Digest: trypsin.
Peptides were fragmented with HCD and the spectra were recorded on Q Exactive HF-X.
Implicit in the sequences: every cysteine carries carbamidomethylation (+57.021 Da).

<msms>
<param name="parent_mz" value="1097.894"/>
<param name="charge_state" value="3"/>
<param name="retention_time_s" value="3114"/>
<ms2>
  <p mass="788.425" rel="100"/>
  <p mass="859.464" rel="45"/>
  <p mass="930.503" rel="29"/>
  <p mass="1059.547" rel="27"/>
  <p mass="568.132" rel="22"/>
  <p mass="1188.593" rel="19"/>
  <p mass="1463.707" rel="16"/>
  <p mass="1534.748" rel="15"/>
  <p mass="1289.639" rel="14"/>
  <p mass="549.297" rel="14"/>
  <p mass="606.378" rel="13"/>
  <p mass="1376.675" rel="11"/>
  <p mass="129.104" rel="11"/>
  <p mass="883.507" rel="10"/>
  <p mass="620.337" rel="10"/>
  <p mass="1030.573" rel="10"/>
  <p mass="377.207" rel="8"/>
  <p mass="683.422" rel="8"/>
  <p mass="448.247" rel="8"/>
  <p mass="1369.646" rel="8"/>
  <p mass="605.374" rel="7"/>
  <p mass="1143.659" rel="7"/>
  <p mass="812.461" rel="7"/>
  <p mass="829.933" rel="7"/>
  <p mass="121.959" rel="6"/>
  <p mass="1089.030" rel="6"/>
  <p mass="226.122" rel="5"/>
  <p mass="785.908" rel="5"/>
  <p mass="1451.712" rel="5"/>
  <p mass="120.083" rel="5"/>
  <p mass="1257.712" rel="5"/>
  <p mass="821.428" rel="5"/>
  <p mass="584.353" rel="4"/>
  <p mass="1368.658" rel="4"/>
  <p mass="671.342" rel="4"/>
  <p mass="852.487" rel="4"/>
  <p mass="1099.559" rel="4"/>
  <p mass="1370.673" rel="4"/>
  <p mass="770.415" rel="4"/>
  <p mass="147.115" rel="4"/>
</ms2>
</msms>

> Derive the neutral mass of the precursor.
Result 3290.660 Da; calc: (m/z − 1.00728) × 3.

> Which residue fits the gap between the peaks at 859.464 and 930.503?
Observed difference: 71.039. Matching residue: alanine (A). Residue mass: 71.037.

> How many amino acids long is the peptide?
33 residues.

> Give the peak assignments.
147.115 = y1+ +K, 377.207 = y3+ +TE, 448.247 = y4+ +A, 549.297 = y5+ +T, 620.337 = y6+ +A, 788.425 = y8+ +PA, 859.464 = y9+ +A, 930.503 = y10+ +A, 1059.547 = y11+ +E, 1188.593 = y12+ +E, 1289.639 = y13+ +T, 1376.675 = y14+ +S, 1463.707 = y15+ +S, 1534.748 = y16+ +A, 584.353 = b5+, 683.422 = b6+ +V, 812.461 = b7+ +E, 883.507 = b8+ +A, 1030.573 = b9+ +F, 1143.659 = b10+ +L, 1257.712 = b11+ +N, 829.933 = b16++, 129.104 = y1-H2O+, 770.415 = y8-H2O+, 785.908 = b15-NH3++, 821.428 = b16-NH3++, 120.083 = immonium F

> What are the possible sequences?
VLKENVEAFLNGDSAAVASSTEEAAPAATATEK
Confidence: 99%
Close rivals: none in contention

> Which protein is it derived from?
Dihydrolipoamide acetyltransferase component of pyruvate dehydrogenase complex (pdhC, A0A2X0S2Z0, Brochothrix thermosphacta), residues 165 to 197 (shared; other genes: 1).